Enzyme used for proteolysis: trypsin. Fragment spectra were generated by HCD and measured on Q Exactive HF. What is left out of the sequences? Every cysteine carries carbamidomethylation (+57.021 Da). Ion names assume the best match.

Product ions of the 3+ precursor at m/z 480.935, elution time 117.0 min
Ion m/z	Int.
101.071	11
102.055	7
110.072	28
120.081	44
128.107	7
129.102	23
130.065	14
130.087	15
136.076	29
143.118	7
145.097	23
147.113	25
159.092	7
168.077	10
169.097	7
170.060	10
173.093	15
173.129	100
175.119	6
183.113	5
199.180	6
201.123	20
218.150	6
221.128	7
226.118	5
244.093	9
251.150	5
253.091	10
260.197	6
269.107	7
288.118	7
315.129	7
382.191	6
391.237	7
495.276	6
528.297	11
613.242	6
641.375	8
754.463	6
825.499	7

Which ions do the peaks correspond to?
[(173.13, "a2"), (110.07, "Imm-H"), (147.11, "y1"), (129.10, "y1-H2O"), (145.10, "internal TA-CO"), (201.12, "b2"), (173.09, "internal TA"), (130.09, "y1-NH3"), (101.07, "Imm-Q"), (528.30, "y4"), (244.09, "internal DQ"), (641.38, "y5"), (825.50, "y7"), (288.12, "internal TAD"), (391.24, "y3"), (315.13, "internal ADQ"), (269.11, "internal HM"), (382.19, "internal IHM"), (754.46, "y6"), (260.20, "y2"), (495.28, "internal LIHM"), (183.11, "b2-H2O"), (251.15, "internal IH")]

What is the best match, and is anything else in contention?
1. SITADQALIHMIK, almost certain, 99%